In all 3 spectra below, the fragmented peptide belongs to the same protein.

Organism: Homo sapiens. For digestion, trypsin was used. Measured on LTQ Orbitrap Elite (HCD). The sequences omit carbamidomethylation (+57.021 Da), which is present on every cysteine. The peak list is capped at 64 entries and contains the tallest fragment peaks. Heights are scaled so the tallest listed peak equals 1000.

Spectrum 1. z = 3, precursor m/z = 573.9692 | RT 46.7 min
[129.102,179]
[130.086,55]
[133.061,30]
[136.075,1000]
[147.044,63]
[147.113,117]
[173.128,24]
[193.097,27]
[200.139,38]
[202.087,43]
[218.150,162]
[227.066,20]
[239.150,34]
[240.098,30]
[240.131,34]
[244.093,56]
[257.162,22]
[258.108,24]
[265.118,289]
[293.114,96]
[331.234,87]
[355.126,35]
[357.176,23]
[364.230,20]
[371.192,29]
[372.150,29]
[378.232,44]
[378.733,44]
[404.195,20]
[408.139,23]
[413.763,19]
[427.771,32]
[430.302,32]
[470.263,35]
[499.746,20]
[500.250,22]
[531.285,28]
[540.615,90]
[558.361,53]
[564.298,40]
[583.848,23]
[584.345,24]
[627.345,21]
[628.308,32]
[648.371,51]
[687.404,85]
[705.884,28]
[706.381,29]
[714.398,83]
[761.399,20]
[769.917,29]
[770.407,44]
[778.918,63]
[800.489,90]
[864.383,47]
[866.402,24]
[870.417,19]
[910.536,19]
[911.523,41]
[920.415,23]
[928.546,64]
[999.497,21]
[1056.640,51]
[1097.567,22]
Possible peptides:
- YEDQQKQLEQVIAK - very strong
Peak assignments:
[129.102,179] y1-H2O
[130.086,55] y1-NH3
[133.061,30] none
[136.075,1000] imm(Y)
[147.044,63] none
[147.113,117] y1
[173.128,24] none
[193.097,27] none
[200.139,38] y2-H2O
[202.087,43] none
[218.150,162] y2
[227.066,20] none
[239.150,34] none
[240.098,30] int EQ-H2O
[240.131,34] none
[244.093,56] int DQ
[257.162,22] int QK
[258.108,24] int EQ
[265.118,289] a2
[293.114,96] b2
[331.234,87] y3
[355.126,35] none
[357.176,23] int EQV
[364.230,20] none
[371.192,29] int QLE
[372.150,29] int DQQ
[378.232,44] none
[378.733,44] none
[404.195,20] none
[408.139,23] b3
[413.763,19] none
[427.771,32] none
[430.302,32] y4
[470.263,35] int LEQV
[499.746,20] none
[500.250,22] int DQQK
[531.285,28] none
[540.615,90] none
[558.361,53] y5
[564.298,40] none
[583.848,23] y10-H2O++
[584.345,24] y10-NH3++
[627.345,21] none
[628.308,32] none
[648.371,51] y11-NH3++
[687.404,85] y6
[705.884,28] y12-NH3++
[706.381,29] y12-NH3++ M+1
[714.398,83] y12++
[761.399,20] none
[769.917,29] y13-H2O++
[770.407,44] y13-NH3++
[778.918,63] y13++
[800.489,90] y7
[864.383,47] none
[866.402,24] none
[870.417,19] none
[910.536,19] y8-H2O
[911.523,41] y8-NH3
[920.415,23] b7
[928.546,64] y8
[999.497,21] none
[1056.640,51] y9
[1097.567,22] none

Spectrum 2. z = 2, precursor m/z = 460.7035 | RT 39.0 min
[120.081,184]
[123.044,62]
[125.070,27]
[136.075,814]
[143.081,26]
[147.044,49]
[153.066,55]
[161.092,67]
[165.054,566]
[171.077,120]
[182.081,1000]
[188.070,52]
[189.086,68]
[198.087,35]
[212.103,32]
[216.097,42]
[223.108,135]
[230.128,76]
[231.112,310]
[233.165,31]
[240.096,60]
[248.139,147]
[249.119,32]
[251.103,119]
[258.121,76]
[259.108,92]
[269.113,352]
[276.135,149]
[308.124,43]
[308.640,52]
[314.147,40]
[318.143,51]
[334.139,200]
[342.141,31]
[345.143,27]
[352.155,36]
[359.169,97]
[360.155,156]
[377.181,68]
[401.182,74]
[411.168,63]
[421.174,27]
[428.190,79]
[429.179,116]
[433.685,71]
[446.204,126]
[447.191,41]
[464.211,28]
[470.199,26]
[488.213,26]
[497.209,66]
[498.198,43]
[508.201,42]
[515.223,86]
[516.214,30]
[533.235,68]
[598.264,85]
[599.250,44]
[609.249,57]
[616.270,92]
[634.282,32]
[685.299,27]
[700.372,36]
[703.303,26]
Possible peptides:
- QFTSSTSY - very strong
Peak assignments:
[120.081,184] imm(F)
[123.044,62] none
[125.070,27] none
[136.075,814] imm(Y)
[143.081,26] none
[147.044,49] none
[153.066,55] none
[161.092,67] int TS-CO
[165.054,566] none
[171.077,120] int TS-H2O
[182.081,1000] y1
[188.070,52] none
[189.086,68] int TS
[198.087,35] none
[212.103,32] none
[216.097,42] none
[223.108,135] none
[230.128,76] none
[231.112,310] none
[233.165,31] none
[240.096,60] none
[248.139,147] a2
[249.119,32] none
[251.103,119] y2-H2O
[258.121,76] b2-H2O
[259.108,92] b2-NH3
[269.113,352] y2
[276.135,149] b2
[308.124,43] none
[308.640,52] none
[314.147,40] none
[318.143,51] none
[334.139,200] none
[342.141,31] none
[345.143,27] none
[352.155,36] none
[359.169,97] b3-H2O
[360.155,156] b3-NH3
[377.181,68] b3
[401.182,74] none
[411.168,63] none
[421.174,27] none
[428.190,79] none
[429.179,116] none
[433.685,71] none
[446.204,126] b4-H2O
[447.191,41] b4-NH3
[464.211,28] b4
[470.199,26] none
[488.213,26] none
[497.209,66] none
[498.198,43] none
[508.201,42] none
[515.223,86] none
[516.214,30] none
[533.235,68] b5-H2O
[598.264,85] none
[599.250,44] none
[609.249,57] none
[616.270,92] none
[634.282,32] b6-H2O
[685.299,27] none
[700.372,36] none
[703.303,26] none

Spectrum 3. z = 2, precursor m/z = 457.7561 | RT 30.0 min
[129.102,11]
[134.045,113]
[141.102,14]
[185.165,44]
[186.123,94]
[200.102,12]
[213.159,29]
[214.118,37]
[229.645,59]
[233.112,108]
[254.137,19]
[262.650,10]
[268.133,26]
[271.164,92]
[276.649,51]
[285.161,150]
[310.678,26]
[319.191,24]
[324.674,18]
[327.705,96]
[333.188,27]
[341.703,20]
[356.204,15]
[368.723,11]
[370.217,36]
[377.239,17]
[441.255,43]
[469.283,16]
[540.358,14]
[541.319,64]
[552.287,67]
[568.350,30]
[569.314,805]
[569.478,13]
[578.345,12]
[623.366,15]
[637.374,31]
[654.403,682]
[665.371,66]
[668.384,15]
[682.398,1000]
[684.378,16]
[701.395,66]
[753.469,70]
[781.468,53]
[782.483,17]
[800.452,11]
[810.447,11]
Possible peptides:
- NVRAQLVD - very strong
Peak assignments:
[129.102,11] none
[134.045,113] y1
[141.102,14] none
[185.165,44] int LV-CO
[186.123,94] a2
[200.102,12] int AQ
[213.159,29] int LV
[214.118,37] b2
[229.645,59] none
[233.112,108] y2
[254.137,19] none
[262.650,10] none
[268.133,26] none
[271.164,92] none
[276.649,51] b5-NH3++
[285.161,150] b5++
[310.678,26] none
[319.191,24] none
[324.674,18] none
[327.705,96] none
[333.188,27] b6-NH3++
[341.703,20] b6++
[356.204,15] int RAQ
[368.723,11] none
[370.217,36] b3
[377.239,17] none
[441.255,43] b4
[469.283,16] none
[540.358,14] none
[541.319,64] a5
[552.287,67] b5-NH3
[568.350,30] none
[569.314,805] b5
[569.478,13] none
[578.345,12] none
[623.366,15] none
[637.374,31] none
[654.403,682] a6
[665.371,66] b6-NH3
[668.384,15] none
[682.398,1000] b6
[684.378,16] none
[701.395,66] y6
[753.469,70] a7
[781.468,53] b7
[782.483,17] none
[800.452,11] y7
[810.447,11] none

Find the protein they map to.
Fibrinogen alpha chain (FGA, P02671).

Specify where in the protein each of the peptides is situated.
NVRAQLVD (158-165), YEDQQKQLEQVIAK (197-210), QFTSSTSY (582-589).

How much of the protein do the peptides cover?
3% of the sequence (30 out of 866 residues).